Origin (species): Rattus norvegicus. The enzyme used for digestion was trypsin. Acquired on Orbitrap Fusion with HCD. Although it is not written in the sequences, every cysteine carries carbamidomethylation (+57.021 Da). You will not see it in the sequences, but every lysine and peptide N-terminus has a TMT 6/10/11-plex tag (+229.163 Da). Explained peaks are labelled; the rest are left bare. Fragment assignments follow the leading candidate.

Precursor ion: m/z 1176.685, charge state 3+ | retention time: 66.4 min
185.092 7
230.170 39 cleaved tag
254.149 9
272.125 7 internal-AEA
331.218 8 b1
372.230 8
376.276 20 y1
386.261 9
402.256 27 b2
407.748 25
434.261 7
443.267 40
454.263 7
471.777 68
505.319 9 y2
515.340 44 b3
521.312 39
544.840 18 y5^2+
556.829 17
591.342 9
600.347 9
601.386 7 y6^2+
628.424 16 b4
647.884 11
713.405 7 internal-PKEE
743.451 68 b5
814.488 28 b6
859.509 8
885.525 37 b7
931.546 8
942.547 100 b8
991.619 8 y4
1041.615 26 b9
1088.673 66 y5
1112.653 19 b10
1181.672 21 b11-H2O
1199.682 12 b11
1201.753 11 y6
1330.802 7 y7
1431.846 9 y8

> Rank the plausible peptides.
- TALLDAAGVASLLTTAEAVVTEIPKEEK 0.99

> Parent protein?
60 kDa heat shock protein, mitochondrial (Hspd1, P63039), residues 527 to 554.

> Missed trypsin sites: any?
Total missed: 1 (after K25).